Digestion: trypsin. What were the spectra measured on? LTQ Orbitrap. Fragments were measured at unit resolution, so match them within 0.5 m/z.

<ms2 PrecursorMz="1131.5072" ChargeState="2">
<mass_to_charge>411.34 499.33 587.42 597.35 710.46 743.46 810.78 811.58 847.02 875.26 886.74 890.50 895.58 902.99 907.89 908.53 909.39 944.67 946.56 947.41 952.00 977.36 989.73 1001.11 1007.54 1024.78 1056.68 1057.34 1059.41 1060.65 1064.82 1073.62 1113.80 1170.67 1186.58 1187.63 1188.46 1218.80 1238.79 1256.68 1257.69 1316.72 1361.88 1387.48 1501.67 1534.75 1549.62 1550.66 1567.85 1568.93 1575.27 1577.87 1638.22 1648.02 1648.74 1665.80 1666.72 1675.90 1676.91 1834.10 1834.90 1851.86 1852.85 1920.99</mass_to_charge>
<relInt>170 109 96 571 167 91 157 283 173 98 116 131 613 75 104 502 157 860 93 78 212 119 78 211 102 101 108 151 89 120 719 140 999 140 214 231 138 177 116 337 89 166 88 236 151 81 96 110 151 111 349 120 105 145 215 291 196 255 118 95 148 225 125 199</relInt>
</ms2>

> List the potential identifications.
FNLPDSSGGALQS[Phospho]PTLSVS[Phospho]PK
Confidence: 0.98

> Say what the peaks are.
944.67  y(18)(2+)
895.58  y(18)-H3PO4(2+)
597.35  y(5)
908.53  y(8)
1256.68  b(13)-H3PO4
1665.80  b(16)
811.58  y(7)
1675.90  y(16)
1387.48  y(12)
1187.63  b(12)
1851.86  b(18)
1648.74  b(16)-NH3
1186.58  y(10)-NH3
952.00  y(19)-H3PO4(2+)
1001.11  y(19)(2+)
1920.99  b(19)-H3PO4
1666.72  b(16) iso1
1218.80  y(11)-H3PO4
847.02  y(17)-H3PO4(2+)
411.34  y(3)
710.46  y(6)
1316.72  y(11)
909.39  y(8) iso1
1567.85  b(16)-H3PO4
1501.67  y(14)
1834.90  b(18)-NH3
1170.67  b(12)-NH3
1188.46  b(12) iso1
890.50  y(8)-H2O
1852.85  b(18) iso1
1577.87  y(16)-H3PO4
977.36  y(9)-H3PO4
1676.91  y(16) iso1
1568.93  b(16)-H3PO4 iso1
499.33  y(5)-H3PO4
875.26  b(9)
587.42  b(5)
946.56  b(10)
743.46  b(7)-H2O
1257.69  b(13)-H3PO4 iso1
1059.41  b(11)
1534.75  b(15)-H2O

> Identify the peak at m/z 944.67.
m/z 944.67 is y(18)(2+): the last 18 residues (PDSSGGALQSPTLSVSPK), charge 2+.

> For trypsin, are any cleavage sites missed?
No missed sites.